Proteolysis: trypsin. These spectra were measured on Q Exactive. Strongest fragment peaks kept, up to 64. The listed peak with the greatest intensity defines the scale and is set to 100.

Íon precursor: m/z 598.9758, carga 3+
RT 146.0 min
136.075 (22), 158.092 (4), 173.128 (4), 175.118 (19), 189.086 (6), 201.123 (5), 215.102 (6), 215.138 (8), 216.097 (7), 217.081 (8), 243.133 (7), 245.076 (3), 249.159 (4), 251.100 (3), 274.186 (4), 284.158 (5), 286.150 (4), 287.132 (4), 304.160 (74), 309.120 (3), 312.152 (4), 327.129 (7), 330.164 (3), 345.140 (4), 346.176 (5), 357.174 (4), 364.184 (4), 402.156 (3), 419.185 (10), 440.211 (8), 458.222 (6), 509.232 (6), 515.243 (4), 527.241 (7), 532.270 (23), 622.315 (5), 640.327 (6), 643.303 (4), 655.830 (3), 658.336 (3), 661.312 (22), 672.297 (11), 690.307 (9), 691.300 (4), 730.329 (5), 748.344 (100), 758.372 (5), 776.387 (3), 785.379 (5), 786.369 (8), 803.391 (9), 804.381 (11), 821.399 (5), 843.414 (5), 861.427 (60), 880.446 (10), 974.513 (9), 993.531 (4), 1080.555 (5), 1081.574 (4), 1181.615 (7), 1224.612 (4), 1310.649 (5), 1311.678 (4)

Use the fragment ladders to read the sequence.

With a charge of 3+, the precursor at m/z 598.9758 amounts to 1793.906 Da as a neutral molecule.

Reading the y ions from the C-terminus, with water plus a proton (19.018) as the start:
y1 175.118: +156.100 = R
y2 304.160: +129.042 = E
y3 419.185: +115.025 = D
y4 532.270: +113.085 = L/I
y5 661.312: +129.042 = E
y6 748.344: +87.032 = S
y7 861.427: +113.083 = L/I
y8 974.513: +113.086 = L/I
y10 1224.612: +250.099 = a gap that may be S + Y (this step gives no order)
From: last y ion; to: whole peptide (MH+); difference: 570.30 = an unassigned stretch

The b series is read from the N-terminus and starts from a proton (1.007):
b2 243.133: +242.126 = a gap that may be E + L/I, or K + N (this step gives no order)
b3 357.174: +114.041 = N
b4 458.222: +101.048 = T
b6 658.336: +200.114 = a gap that may be L/I + S, or T + V (this step gives no order)
b7 821.399: +163.063 = Y

b 458.222 plus y 1224.612 differs from the neutral mass plus two protons by 113.09 = L/I
b 658.336 plus y 1224.612 differs from the neutral mass plus two protons by 87.03 = S

Combined: (242.126 Da)NTLSYLLSELDER. These steps give only the mass of each gap. Leu and Ile weigh the same, so both are written L.

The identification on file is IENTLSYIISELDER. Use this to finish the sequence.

242.126 = IE (calculated 242.127)
Calculated mass 1793.905 Da; observed 1793.906 Da.

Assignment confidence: very strong, 99%
Fragment matches:
748.34 → y6
304.16 → y2
861.43 → y7
532.27 → y4
136.08 → imm. Y
661.31 → y5
175.12 → y1
804.38 → b7-NH3
419.19 → y3
974.51 → y8
803.39 → b7-H2O
215.14 → a2
440.21 → b4-H2O
217.08 → SE internal
216.10 → NT internal
327.13 → ENT-H2O internal
243.13 → b2
640.33 → b6-H2O
189.09 → SE-CO internal
458.22 → b4
201.12 → LS internal
346.18 → LSY-H2O internal
730.33 → y6-H2O
843.41 → y7-H2O
821.40 → b7
364.18 → LSY internal
1224.61 → y10
287.13 → y2-NH3
173.13 → LS-CO internal
643.30 → y5-H2O
345.14 → ENT internal
312.15 → ISE-H2O internal
357.17 → b3
286.15 → y2-H2O
158.09 → y1-NH3
515.24 → y4-NH3
658.34 → b6
330.16 → ISE internal
251.10 → SY internal
402.16 → y3-NH3
245.08 → DE internal
Probable second peptide in the scan: VDATVETSLGEKYEVR (3+), giving b2 215.10, y2 274.19, y7 880.45, y8 993.53, y10 1181.62, y11 1310.65